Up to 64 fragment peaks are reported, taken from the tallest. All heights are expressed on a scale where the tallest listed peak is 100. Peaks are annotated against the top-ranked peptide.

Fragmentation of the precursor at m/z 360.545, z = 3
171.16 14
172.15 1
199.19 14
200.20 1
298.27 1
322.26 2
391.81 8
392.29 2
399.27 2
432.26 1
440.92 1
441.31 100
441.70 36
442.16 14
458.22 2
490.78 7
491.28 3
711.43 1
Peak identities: a2 at 171.16, b2 at 199.19, b3 at 298.27, y8++ at 391.81, y9++ at 441.31, y4 at 458.22, y10++ at 490.78, y7 at 711.43
Possible peptides:
#1 VVVAGPVSSHK, 99%
Monoisotopic mass: 1078.6135 Da
Share of listed intensity explained: 70%
Bonds covered: 5 of 10
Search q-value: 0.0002

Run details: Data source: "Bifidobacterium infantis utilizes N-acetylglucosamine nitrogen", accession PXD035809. Species listed for the study: Bifidobacterium longum subsp. infantis and Bifidobacterium longum subsp. infantis ATCC 15697 = JCM 1222 = DSM 20088. Sample details: strain: ATCC 15697 (UMA 272); material: cells; medium: modified MRS with L-cysteine 0.03% only; time: mid-exponential phase. For digestion, trypsin was used. Spectra were acquired on Orbitrap Fusion. MS2 resolution: low (0.5 m/z tolerance).